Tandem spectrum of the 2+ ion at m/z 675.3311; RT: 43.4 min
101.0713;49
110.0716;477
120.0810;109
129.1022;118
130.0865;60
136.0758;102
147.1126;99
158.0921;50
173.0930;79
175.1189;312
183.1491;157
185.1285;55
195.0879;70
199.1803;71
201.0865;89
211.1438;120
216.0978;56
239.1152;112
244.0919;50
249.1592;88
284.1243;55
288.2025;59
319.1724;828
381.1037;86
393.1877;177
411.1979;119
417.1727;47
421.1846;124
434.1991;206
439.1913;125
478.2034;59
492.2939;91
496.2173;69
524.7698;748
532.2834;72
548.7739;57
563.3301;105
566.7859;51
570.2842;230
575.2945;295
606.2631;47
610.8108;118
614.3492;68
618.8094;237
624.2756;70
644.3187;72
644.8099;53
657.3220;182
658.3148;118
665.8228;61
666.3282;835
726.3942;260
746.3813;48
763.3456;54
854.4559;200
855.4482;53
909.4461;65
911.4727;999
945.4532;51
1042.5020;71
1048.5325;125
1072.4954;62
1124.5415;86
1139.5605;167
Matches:
1. EATHGQYAGFLR (99%)
Modified residues: none
Molecular formula: C60H88N18O18
Theoretical neutral mass: 1348.6524 Da
Precursor mass error: -3.5 ppm
Bond coverage: 10 of 11
Observed mass: 1348.648 Da
Assignments:
101.0713;49 = imm Q
110.0716;477 = imm H
120.0810;109 = imm F
129.1022;118 = unknown
130.0865;60 = unknown
136.0758;102 = imm Y
147.1126;99 = unknown
158.0921;50 = y1-NH3
173.0930;79 = a2
175.1189;312 = y1
183.1491;157 = unknown
185.1285;55 = unknown
195.0879;70 = int HG
199.1803;71 = unknown
201.0865;89 = b2
211.1438;120 = unknown
216.0978;56 = unknown
239.1152;112 = int TH
244.0919;50 = unknown
249.1592;88 = unknown
284.1243;55 = b3-H2O
288.2025;59 = y2
319.1724;828 = unknown
381.1037;86 = unknown
393.1877;177 = unknown
411.1979;119 = a4
417.1727;47 = unknown
421.1846;124 = b4-H2O
434.1991;206 = unknown
439.1913;125 = b4
478.2034;59 = b5-H2O
492.2939;91 = y4
496.2173;69 = b5
524.7698;748 = y9(2+)
532.2834;72 = unknown
548.7739;57 = unknown
563.3301;105 = y5
566.7859;51 = y10-NH3(2+)
570.2842;230 = unknown
575.2945;295 = y10(2+)
606.2631;47 = b6-H2O
610.8108;118 = y11(2+)
614.3492;68 = unknown
618.8094;237 = unknown
624.2756;70 = b6
644.3187;72 = unknown
644.8099;53 = unknown
657.3220;182 = unknown
658.3148;118 = unknown
665.8228;61 = unknown
666.3282;835 = prec-H2O(2+)
726.3942;260 = y6
746.3813;48 = unknown
763.3456;54 = unknown
854.4559;200 = y7
855.4482;53 = unknown
909.4461;65 = unknown
911.4727;999 = y8
945.4532;51 = unknown
1042.5020;71 = unknown
1048.5325;125 = y9
1072.4954;62 = unknown
1124.5415;86 = unknown
1139.5605;167 = unknown

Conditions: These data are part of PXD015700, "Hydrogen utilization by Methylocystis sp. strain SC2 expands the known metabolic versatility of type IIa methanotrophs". The sample analysed here came from Methylocystis hydrogenophila. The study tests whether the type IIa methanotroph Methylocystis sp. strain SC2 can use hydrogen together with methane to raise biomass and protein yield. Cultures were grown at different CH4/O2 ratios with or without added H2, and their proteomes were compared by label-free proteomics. Recorded for this sample: strain: SC2; material: cells. Digestion: trypsin. Tandem mass spectra were obtained on Q Exactive.